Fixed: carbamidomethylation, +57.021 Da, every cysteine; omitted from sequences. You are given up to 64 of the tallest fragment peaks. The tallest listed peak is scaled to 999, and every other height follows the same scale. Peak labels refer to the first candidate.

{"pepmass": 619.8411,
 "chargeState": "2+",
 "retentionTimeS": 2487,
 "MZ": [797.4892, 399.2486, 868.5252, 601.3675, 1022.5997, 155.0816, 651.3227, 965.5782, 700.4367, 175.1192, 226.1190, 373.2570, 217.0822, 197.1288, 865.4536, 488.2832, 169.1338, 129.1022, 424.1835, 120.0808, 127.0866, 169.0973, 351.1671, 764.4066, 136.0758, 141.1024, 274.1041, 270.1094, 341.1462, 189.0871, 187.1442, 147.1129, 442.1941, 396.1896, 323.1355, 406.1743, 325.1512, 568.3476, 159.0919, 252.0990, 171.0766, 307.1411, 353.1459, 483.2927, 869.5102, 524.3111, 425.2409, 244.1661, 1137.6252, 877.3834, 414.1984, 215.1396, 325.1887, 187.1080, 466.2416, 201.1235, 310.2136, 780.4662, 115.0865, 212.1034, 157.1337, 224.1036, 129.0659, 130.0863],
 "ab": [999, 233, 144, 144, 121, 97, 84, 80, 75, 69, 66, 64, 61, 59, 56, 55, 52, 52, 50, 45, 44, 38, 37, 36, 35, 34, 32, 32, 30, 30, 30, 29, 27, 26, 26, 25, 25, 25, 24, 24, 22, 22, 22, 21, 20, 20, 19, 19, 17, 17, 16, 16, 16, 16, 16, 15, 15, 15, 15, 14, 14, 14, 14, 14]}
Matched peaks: y1 +R at 175.1192, y3 +VV at 373.2570, y4 +D at 488.2832, y5 +I at 601.3675, y6 +V at 700.4367, y7 +P at 797.4892, y7(2+) at 399.2486, y8 +A at 868.5252, y9 +P at 965.5782, y9(2+) at 483.2927, y10 +G at 1022.5997, y11 +D at 1137.6252, b2 +TD at 217.0822, b3 +G at 274.1041, b5 +PA at 442.1941, y7-NH3 at 780.4662, b4-H2O at 353.1459, b5-H2O at 424.1835, a2 at 189.0871, a5 at 414.1984, internal-GP-CO at 127.0866, internal-PA-CO at 141.1024, internal-GP at 155.0816, internal-PA at 169.0973, internal-PV-CO at 169.1338, internal-PV at 197.1288, internal-GPA at 226.1190, internal-DGP at 270.1094, internal-PVI at 310.2136, internal-DGPA at 341.1462, internal-PVID at 425.2409, internal-PVIDV at 524.3111
Candidate peptides:
1. TDGPAPVIDVVR, probability 99%
Modifications: none
Matched intensity: 77%
Bond coverage: 10 of 11
Observed mass: 1237.668 Da

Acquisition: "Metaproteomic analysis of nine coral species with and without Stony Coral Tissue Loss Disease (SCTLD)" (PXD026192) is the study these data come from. The sample: organism: Dichocoenia stokesii; material: coral nubbin (tissue with skeleton). Protease: trypsin. Spectra from Orbitrap Fusion Lumos.